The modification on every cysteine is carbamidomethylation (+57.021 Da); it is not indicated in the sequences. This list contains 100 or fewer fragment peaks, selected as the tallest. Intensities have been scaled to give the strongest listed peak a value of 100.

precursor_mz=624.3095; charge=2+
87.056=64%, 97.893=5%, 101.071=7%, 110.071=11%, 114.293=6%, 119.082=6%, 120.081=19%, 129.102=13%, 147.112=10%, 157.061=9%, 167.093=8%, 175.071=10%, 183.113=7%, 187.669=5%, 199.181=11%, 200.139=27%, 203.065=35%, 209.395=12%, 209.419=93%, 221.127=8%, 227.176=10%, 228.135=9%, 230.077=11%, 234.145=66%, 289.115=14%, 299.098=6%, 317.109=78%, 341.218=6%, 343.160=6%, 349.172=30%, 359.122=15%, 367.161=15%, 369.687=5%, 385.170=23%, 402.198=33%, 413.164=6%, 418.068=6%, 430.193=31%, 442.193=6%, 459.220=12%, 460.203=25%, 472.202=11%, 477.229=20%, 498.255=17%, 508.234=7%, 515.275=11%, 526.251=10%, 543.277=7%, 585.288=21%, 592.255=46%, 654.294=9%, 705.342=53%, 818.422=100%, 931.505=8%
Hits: {"SDNILIDQN[+0.9840]SK": "secure, 98%"}
PTMs: deamidation on N9
Theoretical neutral mass: 1246.6041 Da
Error: +0.3 ppm
Share of listed intensity explained: 73%
Bonds covered: 9 of 10
Precursor neutral mass: 1246.604 Da
Peak assignments: immonium N = 87.056 | immonium Q = 101.071 | y1-H2O = 129.102 | y1 = 147.112 | a2 = 175.071 | IL-CO internal = 199.181 | NI-CO internal = 200.139 | b2 = 203.065 | IL internal = 227.176 | NI internal = 228.135 | DN internal = 230.077 | y2 = 234.145 | a3 = 289.115 | b3-H2O = 299.098 | b3 = 317.109 | NIL internal = 341.218 | DNI internal = 343.160 | y3 = 349.172 | DQN[+0.9840] internal = 359.122 | a4 = 402.198 | b4-NH3 = 413.164 | b4 = 430.193 | y4-H2O = 459.220 | y4-NH3 = 460.203 | IDQN[+0.9840] internal = 472.202 | y4 = 477.229 | a5 = 515.275 | b5-NH3 = 526.251 | b5 = 543.277 | y5 = 592.255 | y6 = 705.342 | y7 = 818.422 | y8 = 931.505

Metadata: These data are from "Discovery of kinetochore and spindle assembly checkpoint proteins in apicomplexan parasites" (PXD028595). The origin of the sample is Plasmodium berghei anka. On-bead reduction (DTE), alkylation (iodoacetamide) and overnight trypsin digestion in urea/ammonium bicarbonate, C18 desalting; nanoLC (Easy nLC 1000, 25 cm C18, 90 min) on Q Exactive HF, data-dependent HCD top 20. The sample: strain: ANKA; extract: immunoprecipitation (on-bead digest). Spectra were acquired on Q Exactive HF.